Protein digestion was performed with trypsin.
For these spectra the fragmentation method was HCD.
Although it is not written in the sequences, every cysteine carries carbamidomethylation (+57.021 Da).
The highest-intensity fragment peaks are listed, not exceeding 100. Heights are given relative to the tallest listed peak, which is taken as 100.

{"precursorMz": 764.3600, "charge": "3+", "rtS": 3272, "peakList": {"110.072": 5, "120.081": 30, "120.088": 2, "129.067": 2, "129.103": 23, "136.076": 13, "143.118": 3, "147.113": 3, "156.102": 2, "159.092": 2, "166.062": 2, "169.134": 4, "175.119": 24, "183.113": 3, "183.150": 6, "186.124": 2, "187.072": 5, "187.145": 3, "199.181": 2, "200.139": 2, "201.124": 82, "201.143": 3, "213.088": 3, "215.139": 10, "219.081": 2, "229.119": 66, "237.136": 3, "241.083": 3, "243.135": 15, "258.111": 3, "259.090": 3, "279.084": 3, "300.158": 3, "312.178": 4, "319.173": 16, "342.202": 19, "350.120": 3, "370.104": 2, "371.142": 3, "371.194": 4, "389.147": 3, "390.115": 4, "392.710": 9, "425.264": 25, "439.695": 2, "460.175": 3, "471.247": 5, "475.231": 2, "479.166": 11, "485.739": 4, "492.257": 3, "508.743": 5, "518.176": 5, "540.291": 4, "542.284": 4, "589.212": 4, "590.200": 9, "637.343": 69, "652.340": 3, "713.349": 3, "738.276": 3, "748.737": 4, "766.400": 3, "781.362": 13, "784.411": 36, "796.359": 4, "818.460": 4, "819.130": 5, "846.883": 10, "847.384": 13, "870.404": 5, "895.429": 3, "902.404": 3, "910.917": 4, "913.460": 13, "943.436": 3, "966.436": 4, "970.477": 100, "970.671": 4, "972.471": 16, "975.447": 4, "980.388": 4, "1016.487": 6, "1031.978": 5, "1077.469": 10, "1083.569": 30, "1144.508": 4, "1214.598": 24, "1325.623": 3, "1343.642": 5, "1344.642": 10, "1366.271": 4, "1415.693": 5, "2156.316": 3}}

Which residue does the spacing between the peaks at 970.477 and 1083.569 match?
Peak-to-peak difference 113.092; matches leucine or isoleucine (L/I), residue mass 113.084.

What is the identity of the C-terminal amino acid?
R (arginine).

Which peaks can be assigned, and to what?
y1: 175.119
y2: 312.178
y3: 425.264
y4: 540.291
y5: 637.343
y5(2+): 319.173
y6: 784.411
y6(2+): 392.710
y7: 913.460
y8: 970.477
y8(2+): 485.739
y9: 1083.569
y9(2+): 542.284
y10: 1214.598
y11: 1343.642
y13(2+): 781.362
y14(2+): 846.883
y15(2+): 910.917
y17(2+): 1031.978
b2: 229.119
b3: 342.202
b4: 471.247
b9: 1077.469
y6-18: 766.400
y11-18: 1325.623
y15-17(2+): 902.404
y16-18(2+): 966.436
b10-64: 1144.508
a2: 201.124
internal-GE: 187.072
internal-PD: 213.088
internal-LE-28: 215.139
internal-M(ox)A: 219.081
internal-LE: 243.135
internal-EQ: 258.111
internal-MM(ox): 279.084
internal-IGE: 300.158
internal-MM(ox)A: 350.120
internal-EQM-18: 371.142
internal-LEQ: 371.194
internal-EQM: 389.147
internal-MM(ox)AE: 479.166
H immonium: 110.072
F immonium: 120.081
y14(2+) 13C: 847.384

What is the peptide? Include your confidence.
DLLEQMM(ox)AEMIGEFPDLHR (95%)

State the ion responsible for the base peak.
m/z 970.477 = y8; the last 8 residues (GEFPDLHR), charge 1+.